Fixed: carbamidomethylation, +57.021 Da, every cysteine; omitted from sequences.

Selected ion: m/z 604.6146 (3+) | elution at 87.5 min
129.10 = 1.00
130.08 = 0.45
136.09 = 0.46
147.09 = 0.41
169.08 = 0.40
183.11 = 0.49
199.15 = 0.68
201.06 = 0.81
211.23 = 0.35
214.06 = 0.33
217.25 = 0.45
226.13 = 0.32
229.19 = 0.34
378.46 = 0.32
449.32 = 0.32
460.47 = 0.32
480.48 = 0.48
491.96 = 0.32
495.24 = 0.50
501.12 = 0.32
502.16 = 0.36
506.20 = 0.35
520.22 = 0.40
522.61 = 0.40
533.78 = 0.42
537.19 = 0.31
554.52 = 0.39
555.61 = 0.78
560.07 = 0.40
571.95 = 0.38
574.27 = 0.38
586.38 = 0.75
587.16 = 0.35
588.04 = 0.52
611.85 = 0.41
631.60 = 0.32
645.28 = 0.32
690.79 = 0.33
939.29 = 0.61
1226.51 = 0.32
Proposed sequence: EVIIMSTVCDHCGYK (0.90)
Modifications: only the fixed ones; Elemental formula: C76H122N20O25S3; Monoisotopic mass: 1810.8052 Da
Assigned peaks: y1+ 147.09, y7+ 939.29, y10+ 1226.51, b2+ 229.19, b5+ 586.38, y1-H2O+ 129.10, a2+ 201.06, imm(Y) 136.09

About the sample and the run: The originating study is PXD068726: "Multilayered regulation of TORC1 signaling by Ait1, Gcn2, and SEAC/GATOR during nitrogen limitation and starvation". Taxonomy: Saccharomyces cerevisiae. The proteins were cleaved with trypsin. The peptides were measured on Orbitrap Fusion Lumos. Expect fragment mass errors of up to 0.5 m/z.